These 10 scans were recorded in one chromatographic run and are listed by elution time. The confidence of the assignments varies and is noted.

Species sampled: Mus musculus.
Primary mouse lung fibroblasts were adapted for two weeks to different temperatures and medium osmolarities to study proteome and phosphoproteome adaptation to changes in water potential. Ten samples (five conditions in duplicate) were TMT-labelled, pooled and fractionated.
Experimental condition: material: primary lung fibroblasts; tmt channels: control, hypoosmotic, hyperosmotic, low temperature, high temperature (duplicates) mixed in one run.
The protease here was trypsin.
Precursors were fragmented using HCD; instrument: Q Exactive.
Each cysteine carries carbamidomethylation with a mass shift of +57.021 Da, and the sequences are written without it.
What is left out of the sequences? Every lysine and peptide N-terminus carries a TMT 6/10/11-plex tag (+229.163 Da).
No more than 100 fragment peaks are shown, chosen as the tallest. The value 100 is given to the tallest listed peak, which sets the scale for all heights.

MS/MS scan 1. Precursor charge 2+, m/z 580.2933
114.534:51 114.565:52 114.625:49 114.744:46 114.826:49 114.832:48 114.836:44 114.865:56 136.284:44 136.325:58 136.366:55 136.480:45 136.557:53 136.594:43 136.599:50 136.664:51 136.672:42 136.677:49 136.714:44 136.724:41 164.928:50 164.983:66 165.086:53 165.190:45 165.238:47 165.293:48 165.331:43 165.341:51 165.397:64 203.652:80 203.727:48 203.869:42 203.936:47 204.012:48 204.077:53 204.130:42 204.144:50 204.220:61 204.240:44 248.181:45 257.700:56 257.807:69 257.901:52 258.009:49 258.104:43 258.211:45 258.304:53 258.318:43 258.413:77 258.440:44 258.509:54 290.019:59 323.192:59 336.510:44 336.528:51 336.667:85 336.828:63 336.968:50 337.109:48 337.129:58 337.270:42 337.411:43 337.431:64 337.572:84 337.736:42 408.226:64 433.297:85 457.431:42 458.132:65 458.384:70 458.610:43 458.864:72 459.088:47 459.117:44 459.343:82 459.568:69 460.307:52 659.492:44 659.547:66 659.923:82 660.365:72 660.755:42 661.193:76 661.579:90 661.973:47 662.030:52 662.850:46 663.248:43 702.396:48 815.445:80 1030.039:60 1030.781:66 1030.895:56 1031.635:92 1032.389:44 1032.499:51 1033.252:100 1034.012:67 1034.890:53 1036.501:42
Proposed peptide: not identified

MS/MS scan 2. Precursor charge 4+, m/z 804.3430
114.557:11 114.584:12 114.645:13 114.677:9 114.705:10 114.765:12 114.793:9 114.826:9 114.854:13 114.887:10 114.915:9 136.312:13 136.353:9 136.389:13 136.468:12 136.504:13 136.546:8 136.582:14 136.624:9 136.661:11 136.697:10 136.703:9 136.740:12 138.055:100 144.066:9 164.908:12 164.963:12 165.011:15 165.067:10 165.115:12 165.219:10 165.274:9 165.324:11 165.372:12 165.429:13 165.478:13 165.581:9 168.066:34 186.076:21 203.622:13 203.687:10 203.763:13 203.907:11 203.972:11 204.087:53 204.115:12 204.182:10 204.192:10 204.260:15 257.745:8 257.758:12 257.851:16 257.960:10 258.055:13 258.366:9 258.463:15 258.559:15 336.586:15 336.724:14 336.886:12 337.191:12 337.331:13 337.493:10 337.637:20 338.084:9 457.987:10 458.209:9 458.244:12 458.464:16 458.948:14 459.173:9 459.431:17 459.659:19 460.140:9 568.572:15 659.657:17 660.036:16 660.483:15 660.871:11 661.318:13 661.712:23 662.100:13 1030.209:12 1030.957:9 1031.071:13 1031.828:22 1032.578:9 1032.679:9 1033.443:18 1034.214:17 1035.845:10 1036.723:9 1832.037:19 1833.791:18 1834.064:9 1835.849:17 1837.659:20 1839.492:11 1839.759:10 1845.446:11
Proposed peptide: unassigned

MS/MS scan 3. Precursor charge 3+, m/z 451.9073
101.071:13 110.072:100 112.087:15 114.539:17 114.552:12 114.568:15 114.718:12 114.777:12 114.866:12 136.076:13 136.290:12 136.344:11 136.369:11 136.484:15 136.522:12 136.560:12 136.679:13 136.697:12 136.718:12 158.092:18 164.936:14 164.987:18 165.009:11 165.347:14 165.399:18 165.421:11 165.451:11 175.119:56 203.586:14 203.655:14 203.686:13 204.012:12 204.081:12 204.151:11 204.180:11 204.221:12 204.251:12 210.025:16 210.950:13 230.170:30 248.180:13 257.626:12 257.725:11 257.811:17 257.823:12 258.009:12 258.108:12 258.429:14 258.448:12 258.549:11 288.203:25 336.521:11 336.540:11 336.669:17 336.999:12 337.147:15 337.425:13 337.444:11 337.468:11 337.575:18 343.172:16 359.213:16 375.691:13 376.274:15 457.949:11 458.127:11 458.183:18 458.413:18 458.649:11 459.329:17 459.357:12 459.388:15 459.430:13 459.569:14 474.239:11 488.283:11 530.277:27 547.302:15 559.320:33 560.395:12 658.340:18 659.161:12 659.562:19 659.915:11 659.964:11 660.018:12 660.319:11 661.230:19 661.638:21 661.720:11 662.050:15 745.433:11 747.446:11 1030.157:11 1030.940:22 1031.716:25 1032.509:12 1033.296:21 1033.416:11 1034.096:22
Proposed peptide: EGNQHAAELR 85%; something else 15%
Modifications: only the fixed ones
Cleavages seen: 7 of 9
Fragment annotation: {"110.072": "Imm-H", "175.119": "y1", "559.320": "y5", "230.170": "tag ion", "530.277": "b3", "288.203": "y2", "158.092": "y1-NH3", "658.340": "b4", "359.213": "b1", "112.087": "Imm-R-NH3", "101.071": "Imm-Q", "488.283": "y4"}

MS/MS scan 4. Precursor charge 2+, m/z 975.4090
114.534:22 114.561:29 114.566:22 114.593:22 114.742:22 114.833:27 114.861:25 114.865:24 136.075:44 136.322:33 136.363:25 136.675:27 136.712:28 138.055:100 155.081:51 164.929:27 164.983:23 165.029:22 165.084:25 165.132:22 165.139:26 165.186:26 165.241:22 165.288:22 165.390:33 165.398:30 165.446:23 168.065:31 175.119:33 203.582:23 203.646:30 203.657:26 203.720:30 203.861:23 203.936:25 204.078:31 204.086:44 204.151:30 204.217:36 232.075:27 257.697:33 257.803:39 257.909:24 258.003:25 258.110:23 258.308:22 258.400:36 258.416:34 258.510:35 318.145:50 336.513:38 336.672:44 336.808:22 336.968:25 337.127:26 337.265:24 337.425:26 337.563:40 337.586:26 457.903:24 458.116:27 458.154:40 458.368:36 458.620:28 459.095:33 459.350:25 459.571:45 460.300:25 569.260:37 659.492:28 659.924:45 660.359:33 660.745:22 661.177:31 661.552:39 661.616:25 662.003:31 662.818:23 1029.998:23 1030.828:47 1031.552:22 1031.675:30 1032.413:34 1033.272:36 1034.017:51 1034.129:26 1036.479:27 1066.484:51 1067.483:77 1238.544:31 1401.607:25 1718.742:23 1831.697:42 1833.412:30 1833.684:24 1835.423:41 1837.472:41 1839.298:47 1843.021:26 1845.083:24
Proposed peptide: unassigned

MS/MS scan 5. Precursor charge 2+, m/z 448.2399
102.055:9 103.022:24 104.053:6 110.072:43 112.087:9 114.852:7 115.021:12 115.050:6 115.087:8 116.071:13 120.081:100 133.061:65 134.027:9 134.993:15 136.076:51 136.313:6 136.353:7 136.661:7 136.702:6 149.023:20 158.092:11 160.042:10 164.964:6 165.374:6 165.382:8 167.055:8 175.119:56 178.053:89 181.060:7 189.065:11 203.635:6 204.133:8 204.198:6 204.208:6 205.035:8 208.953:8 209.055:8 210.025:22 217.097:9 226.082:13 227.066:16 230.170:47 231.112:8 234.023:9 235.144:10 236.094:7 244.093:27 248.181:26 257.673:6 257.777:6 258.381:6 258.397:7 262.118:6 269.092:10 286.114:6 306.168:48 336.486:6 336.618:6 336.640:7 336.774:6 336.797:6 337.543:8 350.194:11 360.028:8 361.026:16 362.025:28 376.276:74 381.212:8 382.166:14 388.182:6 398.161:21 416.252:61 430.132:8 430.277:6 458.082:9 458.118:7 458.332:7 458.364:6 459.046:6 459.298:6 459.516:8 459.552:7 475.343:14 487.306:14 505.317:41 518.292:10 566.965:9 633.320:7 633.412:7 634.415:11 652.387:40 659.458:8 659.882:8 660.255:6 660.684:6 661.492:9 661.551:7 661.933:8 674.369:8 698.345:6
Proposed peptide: unknown

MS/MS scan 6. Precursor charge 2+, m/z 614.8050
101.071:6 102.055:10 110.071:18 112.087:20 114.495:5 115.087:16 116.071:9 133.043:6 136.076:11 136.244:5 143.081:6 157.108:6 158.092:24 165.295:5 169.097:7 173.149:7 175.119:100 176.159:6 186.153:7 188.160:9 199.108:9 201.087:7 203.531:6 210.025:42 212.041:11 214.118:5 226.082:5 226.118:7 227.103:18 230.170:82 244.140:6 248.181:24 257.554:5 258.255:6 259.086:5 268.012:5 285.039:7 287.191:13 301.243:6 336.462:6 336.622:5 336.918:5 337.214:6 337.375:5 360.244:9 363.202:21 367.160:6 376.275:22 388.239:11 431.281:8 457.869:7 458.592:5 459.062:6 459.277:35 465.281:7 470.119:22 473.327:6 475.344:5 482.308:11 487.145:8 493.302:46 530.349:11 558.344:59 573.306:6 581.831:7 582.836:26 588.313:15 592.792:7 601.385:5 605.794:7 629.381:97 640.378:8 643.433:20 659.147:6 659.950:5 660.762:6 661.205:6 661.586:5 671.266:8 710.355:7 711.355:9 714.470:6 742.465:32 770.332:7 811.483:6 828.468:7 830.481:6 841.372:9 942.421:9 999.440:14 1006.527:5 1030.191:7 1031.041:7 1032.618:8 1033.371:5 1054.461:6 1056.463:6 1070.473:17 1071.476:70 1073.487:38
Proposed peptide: no reliable match

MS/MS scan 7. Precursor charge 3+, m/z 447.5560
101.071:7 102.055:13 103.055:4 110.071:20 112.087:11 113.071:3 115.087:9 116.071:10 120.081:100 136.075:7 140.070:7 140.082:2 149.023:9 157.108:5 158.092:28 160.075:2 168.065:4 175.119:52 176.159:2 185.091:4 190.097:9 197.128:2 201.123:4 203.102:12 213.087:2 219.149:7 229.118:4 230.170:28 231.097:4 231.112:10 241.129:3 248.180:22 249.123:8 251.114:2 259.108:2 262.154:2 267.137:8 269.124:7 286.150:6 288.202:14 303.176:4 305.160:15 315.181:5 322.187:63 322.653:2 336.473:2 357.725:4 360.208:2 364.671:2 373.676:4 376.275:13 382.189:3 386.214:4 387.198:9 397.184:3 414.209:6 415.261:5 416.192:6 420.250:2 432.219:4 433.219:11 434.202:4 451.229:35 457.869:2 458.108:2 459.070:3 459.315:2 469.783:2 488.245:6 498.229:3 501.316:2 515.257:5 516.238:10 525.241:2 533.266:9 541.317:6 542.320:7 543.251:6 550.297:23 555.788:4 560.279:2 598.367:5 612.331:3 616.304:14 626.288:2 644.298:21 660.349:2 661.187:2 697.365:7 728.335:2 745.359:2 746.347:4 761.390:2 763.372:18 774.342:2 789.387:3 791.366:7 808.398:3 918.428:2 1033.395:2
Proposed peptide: no reliable match

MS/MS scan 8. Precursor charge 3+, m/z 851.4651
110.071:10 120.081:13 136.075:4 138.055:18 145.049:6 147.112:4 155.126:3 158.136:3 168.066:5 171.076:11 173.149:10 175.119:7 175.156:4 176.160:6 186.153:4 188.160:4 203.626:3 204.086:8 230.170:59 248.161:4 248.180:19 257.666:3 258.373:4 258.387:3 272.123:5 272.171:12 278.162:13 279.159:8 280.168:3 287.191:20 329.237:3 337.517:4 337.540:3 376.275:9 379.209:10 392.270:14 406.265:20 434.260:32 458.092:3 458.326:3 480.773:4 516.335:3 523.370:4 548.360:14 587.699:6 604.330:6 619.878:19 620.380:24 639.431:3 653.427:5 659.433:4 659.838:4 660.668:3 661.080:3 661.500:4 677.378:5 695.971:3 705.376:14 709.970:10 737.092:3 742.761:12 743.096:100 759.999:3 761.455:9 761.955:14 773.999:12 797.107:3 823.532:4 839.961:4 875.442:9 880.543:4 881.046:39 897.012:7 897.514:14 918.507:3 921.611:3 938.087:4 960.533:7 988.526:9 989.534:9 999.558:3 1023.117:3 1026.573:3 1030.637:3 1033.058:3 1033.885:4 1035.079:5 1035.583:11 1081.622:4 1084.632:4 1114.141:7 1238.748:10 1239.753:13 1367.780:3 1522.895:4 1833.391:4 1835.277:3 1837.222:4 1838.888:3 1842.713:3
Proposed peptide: no peptide assigned

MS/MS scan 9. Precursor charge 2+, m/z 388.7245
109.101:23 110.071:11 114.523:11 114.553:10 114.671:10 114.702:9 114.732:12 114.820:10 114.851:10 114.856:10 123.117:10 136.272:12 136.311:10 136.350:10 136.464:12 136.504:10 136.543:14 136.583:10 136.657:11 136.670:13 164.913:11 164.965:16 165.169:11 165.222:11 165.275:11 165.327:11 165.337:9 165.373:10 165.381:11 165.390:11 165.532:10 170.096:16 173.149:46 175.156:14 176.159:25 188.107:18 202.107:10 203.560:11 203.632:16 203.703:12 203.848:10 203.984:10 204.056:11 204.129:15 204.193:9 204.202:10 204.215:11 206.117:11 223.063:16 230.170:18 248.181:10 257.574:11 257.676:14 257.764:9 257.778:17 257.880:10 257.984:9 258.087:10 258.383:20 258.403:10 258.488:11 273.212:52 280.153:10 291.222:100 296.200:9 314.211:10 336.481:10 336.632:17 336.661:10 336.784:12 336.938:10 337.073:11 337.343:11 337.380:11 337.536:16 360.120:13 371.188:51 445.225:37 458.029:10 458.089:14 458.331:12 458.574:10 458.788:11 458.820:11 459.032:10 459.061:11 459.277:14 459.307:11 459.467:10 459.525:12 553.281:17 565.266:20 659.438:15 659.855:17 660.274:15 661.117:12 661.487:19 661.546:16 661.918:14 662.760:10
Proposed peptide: unassigned

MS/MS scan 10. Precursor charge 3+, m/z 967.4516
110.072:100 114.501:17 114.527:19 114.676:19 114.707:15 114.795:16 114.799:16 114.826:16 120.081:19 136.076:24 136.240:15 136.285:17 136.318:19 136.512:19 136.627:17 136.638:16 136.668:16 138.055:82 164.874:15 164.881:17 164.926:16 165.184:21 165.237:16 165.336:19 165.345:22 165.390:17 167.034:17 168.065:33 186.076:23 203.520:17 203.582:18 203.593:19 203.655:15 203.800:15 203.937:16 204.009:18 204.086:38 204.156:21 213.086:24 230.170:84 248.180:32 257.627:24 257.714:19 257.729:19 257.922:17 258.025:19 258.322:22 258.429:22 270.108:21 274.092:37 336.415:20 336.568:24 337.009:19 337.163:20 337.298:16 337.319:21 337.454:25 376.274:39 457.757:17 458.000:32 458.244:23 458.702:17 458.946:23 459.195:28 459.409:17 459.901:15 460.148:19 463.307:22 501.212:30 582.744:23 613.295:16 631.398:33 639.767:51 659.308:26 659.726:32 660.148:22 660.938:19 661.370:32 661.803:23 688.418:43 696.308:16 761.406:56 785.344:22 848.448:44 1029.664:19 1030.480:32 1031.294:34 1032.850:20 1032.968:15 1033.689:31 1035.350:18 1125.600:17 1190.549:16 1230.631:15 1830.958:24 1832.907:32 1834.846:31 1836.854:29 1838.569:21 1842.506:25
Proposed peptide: no confident match